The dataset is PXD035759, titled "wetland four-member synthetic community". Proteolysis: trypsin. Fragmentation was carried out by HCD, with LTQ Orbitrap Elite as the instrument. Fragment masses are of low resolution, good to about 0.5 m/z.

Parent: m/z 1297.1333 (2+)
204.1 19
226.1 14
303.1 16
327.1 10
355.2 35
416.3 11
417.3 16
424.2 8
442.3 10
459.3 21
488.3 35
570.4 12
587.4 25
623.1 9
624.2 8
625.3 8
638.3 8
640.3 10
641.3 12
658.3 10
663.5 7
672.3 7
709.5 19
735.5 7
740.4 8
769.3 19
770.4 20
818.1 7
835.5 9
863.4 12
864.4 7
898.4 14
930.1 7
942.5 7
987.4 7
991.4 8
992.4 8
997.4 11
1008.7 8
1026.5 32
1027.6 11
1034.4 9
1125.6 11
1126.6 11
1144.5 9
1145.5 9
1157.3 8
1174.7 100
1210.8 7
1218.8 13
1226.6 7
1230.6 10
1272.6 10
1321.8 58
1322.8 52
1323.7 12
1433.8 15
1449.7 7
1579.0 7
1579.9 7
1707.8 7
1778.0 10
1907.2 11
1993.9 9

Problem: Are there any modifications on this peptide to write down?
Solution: Yep: oxidation on M1.

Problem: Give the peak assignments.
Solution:
mz,ion
204.1,y2
303.1,y3
417.3,y4
488.3,y5
587.4,y6
863.4,y8
1125.6,y10
1321.8,y12
1449.7,y13
1579.0,y14
1778.0,y16
1144.5,b10
1272.6,b11
570.4,y6-NH3
327.1,b3-NH3
997.4,b9-H2O
987.4,a9
864.4,y8 13C
1145.5,b10 13C
1322.8,y12 13C
1579.9,y14 13C

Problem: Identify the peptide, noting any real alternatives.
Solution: M[Oxidation]VPQESQAQEQPVFDYLVANVGK
Confidence: almost certain
Alternative assignments: -

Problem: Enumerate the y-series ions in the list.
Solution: y2, y3, y4, y5, y6, y8, y10, y12, y13, y14 and y16.

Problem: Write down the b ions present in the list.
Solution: b10 and b11.